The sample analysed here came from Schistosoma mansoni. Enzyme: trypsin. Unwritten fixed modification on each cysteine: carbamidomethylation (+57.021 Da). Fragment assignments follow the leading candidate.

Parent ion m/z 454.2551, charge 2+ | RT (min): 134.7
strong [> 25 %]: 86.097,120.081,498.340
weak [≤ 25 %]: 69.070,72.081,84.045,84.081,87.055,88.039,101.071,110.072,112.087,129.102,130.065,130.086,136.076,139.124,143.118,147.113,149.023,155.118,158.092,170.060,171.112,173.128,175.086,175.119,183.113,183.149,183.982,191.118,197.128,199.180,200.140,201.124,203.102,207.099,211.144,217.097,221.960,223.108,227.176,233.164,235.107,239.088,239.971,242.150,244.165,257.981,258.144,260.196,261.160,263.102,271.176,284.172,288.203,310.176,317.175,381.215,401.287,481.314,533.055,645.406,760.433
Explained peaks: y1 175.119; y2 288.203; y3 401.287; y4 498.340; y5 645.406; y6 760.433; b2 263.102; y1-NH3 158.092; y2-NH3 271.176; y4-NH3 481.314; a2 235.107; internal-PL-CO 183.149; internal-LL-CO 199.180; internal-PL 211.144; internal-LL 227.176; L/I immonium 86.097; D immonium 88.039; R-NH3 immonium 112.087; F immonium 120.081
Matches:
  FDFPLLR (99%)
Modifications: none | Molecular formula: C45H66N10O10 | Calculated mass: 906.4963 Da | Intensity explained: 60% | Stretches of unproven order: none